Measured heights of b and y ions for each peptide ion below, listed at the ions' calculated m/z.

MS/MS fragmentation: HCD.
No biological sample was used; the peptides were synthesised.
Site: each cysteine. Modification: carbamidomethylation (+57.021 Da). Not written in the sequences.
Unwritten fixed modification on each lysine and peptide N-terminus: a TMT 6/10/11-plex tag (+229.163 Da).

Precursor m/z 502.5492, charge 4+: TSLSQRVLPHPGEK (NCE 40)
330.1999   25.0 = y_4++
331.2179   5.0 = b_1+
376.2757   33.0 = y_1+
418.2499   11.0 = b_2+
451.7665   42.0 = b_6++
501.3007   33.0 = b_7++
503.7978   2.0 = y_7++
505.3183   21.0 = y_2+
531.3340   8.0 = b_3+
557.8427   51.0 = b_8++
562.3398   100.0 = y_3+
606.3691   15.0 = b_9++
618.3660   7.0 = b_4+
659.3926   37.0 = y_4+
674.8986   15.0 = b_10++
746.4246   4.0 = b_5+
902.5257   2.0 = b_6+
1001.5941   2.0 = b_7+
1114.6782   3.0 = b_8+
1211.7310   1.0 = b_9+

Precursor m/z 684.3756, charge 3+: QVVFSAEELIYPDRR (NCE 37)
120.0811   8.0 = imm(F)
166.1137   100.0 = y_2++
175.1190   30.0 = y_1+
272.1535   6.0 = y_4++
331.2201   22.0 = y_2+
353.6852   10.0 = y_5++
358.2288   16.0 = b_1+
410.2272   4.0 = y_6++
457.2972   18.0 = b_2+
466.7693   12.0 = y_7++
531.2905   7.0 = y_8++
543.2997   7.0 = y_4+
556.3656   25.0 = b_3+
595.8118   1.0 = y_9++
631.3304   2.0 = y_10++
674.8464   2.0 = y_11++
703.4340   14.0 = b_4+
706.3631   6.0 = y_5+
748.3806   3.0 = y_12++
790.4661   10.0 = b_5+
797.9149   4.0 = y_13++
819.4471   3.0 = y_6+
847.4490   3.0 = y_14++
861.5032   9.0 = b_6+
932.5312   1.0 = y_7+
939.0040   3.0 = b_14++
990.5458   9.0 = b_7+
1119.5884   13.0 = b_8+
1232.6724   5.0 = b_9+
1345.7565   2.0 = b_10+

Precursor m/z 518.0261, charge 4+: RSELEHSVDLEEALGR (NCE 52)
175.1190   35.3 = y_1+
193.6393   3.9 = b_1++
232.1404   19.6 = y_2+
237.1553   3.9 = b_2++
301.6766   37.3 = b_3++
327.8487   11.8 = b_6+++
345.2245   11.8 = y_3+
356.8594   5.9 = b_7+++
358.2186   13.7 = b_4++
386.2713   5.9 = b_1+
416.2616   25.5 = y_4+
422.7399   100.0 = b_5++
428.2245   2.0 = b_9+++
473.3033   2.0 = b_2+
491.2694   31.4 = b_6++
534.7854   11.8 = b_7++
545.3042   17.7 = y_5+
584.3196   2.0 = b_8++
602.3459   11.8 = b_3+
641.8331   7.8 = b_9++
674.3468   7.8 = y_6+
715.4300   7.8 = b_4+
787.4308   3.9 = y_7+
844.4726   21.6 = b_5+
902.4578   2.0 = y_8+

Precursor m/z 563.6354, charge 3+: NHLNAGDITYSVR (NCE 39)
175.1190   17.0 = y_1+
241.1397   27.0 = b_2++
274.1874   3.0 = y_2+
297.6817   13.0 = b_3++
344.2131   42.0 = b_1+
354.7032   39.0 = b_4++
361.2194   9.0 = y_3+
390.2217   6.0 = b_5++
418.7325   5.0 = b_6++
476.2459   14.0 = b_7++
481.2720   100.0 = b_2+
524.2827   15.0 = y_4+
594.3561   10.0 = b_3+
625.3304   28.0 = y_5+
708.3990   3.0 = b_4+
738.4145   20.0 = y_6+
853.4414   6.0 = y_7+
910.4629   12.0 = y_8+
951.4846   3.0 = b_7+
981.5000   8.0 = y_9+
1095.5430   6.0 = y_10+

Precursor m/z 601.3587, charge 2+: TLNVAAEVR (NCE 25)
175.1190   21.0 = y_1+
274.1874   100.0 = y_2+
331.2179   8.0 = b_1+
444.3019   4.0 = b_2+
545.3042   5.0 = y_5+
644.3726   2.0 = y_6+
657.4133   8.0 = b_4+
728.4504   6.0 = b_5+
758.4155   4.0 = y_7+
799.4875   8.0 = b_6+
871.4996   4.0 = y_8+
928.5301   50.0 = b_7+
1027.5985   6.0 = b_8+

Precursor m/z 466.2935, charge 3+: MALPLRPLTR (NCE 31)
175.1190   32.0 = y_1+
243.6554   11.0 = y_4++
276.1666   4.0 = y_2+
361.2107   9.0 = b_1+
389.2507   2.0 = y_3+
426.7743   8.0 = y_7++
432.2478   46.0 = b_2+
456.2885   34.0 = b_6++
486.3035   76.0 = y_4+
518.8349   19.0 = y_9++
545.3318   100.0 = b_3+
561.3569   10.0 = b_8++
611.8808   31.0 = b_9++
755.4687   10.0 = b_5+
852.5414   4.0 = y_7+

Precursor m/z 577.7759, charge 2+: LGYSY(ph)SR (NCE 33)
175.1190   86.0 = y_1+
262.1510   9.0 = y_2+
343.2543   70.0 = b_1+
400.2757   35.0 = b_2+
563.3391   37.0 = b_3+
592.2126   17.0 = y_4+
650.3711   45.0 = b_4+
755.2760   23.0 = y_5+
812.2975   100.0 = y_6+
893.4008   36.0 = b_5+
980.4328   51.0 = b_6+

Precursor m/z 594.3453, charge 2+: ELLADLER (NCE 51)
175.1190   100.0 = y_1+
304.1616   9.0 = y_2+
359.2128   84.0 = b_1+
417.2456   42.0 = y_3+
472.2969   61.0 = b_2+
532.2725   4.0 = y_4+
585.3809   36.0 = b_3+
603.3097   3.0 = y_5+
656.4180   12.0 = b_4+
716.3937   3.0 = y_6+
771.4450   30.0 = b_5+
829.4778   3.0 = y_7+

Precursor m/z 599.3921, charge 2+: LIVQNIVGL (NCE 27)
132.1019   4.0 = y_1+
189.1234   13.0 = y_2+
288.1918   24.0 = y_3+
555.4067   18.0 = b_3+
683.4653   21.0 = b_4+
797.5082   100.0 = b_5+
910.5923   55.0 = b_6+
1009.6607   4.0 = b_7+
1066.6823   4.0 = b_8+

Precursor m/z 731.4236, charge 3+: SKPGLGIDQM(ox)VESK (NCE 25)
337.7337   16.7 = b_2++
376.2757   8.3 = y_1+
463.3078   25.0 = y_2+
556.3656   16.7 = b_7++
592.3503   41.7 = y_3+
613.8791   100.0 = b_8++
674.4601   8.3 = b_2+
677.9084   33.3 = b_9++
691.4188   33.3 = y_4+
751.4261   41.7 = b_10++
800.9603   33.3 = b_11++
838.4542   8.3 = y_5+
865.4816   16.7 = b_12++
966.5128   25.0 = y_6+
1081.5397   8.3 = y_7+
1111.7240   8.3 = b_7+

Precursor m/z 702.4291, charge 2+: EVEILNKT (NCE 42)
359.2128   50.0 = b_1+
458.2812   27.0 = b_2+
477.3234   13.0 = y_2+
587.3238   100.0 = b_3+
591.3663   20.0 = y_3+
642.9000   5.0 = b_7++
700.4079   48.0 = b_4+
704.4504   23.0 = y_4+
813.4919   24.0 = b_5+
817.5345   11.0 = y_5+
927.5349   13.0 = b_6+
946.5771   9.0 = y_6+
1045.6455   8.0 = y_7+

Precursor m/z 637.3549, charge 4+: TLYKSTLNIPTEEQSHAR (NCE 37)
175.1190   7.0 = y_1+
246.1561   3.0 = y_2+
331.2179   3.0 = b_1+
383.2150   3.0 = y_3+
444.3019   5.0 = b_2+
470.2470   7.0 = y_4+
479.2229   1.0 = y_8++
482.8152   12.0 = b_4++
526.3312   7.0 = b_5++
527.7493   8.0 = y_9++
576.8551   28.0 = b_6++
598.3056   8.0 = y_5+
607.3653   2.0 = b_3+
633.3971   28.0 = b_7++
690.4186   100.0 = b_8++
727.3482   9.0 = y_6+
746.9606   13.0 = b_9++
791.4336   2.0 = b_17+++
856.3907   11.0 = y_7+
957.4385   19.0 = y_8+
1054.4912   43.0 = y_9+
1379.8298   1.0 = b_8+

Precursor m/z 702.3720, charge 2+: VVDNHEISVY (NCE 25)
182.0812   1.0 = y_1+
281.1496   2.0 = y_2+
368.1816   1.0 = y_3+
397.7216   14.0 = b_5++
462.2429   100.0 = b_6++
481.2657   1.0 = y_4+
518.7849   62.0 = b_7++
543.3340   7.0 = b_3+
562.3009   41.0 = b_8++
611.8351   8.0 = b_9++
657.3769   3.0 = b_4+
794.4358   2.0 = b_5+
923.4784   2.0 = b_6+

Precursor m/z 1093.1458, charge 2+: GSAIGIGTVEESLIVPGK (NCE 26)
374.2237   1.0 = b_2+
376.2757   3.0 = y_1+
445.2608   3.0 = b_3+
530.3500   100.0 = y_3+
558.3448   12.0 = b_4+
615.3663   4.0 = b_5+
629.4184   20.0 = y_4+
728.4504   13.0 = b_6+
742.5024   6.0 = y_5+
785.4719   2.0 = b_7+
855.5865   2.0 = y_6+
886.5195   3.0 = b_8+
942.6185   5.0 = y_7+
985.5880   6.0 = b_9+
1071.6611   4.0 = y_8+
1114.6306   3.0 = b_10+
1200.7037   2.0 = y_9+
1243.6731   3.0 = b_11+
1299.7721   1.0 = y_10+
1330.7052   1.0 = b_12+
1443.7892   3.0 = b_13+
1457.8413   4.0 = y_12+
1556.8733   6.0 = b_14+
1627.9468   2.0 = y_14+
1655.9418   15.0 = b_15+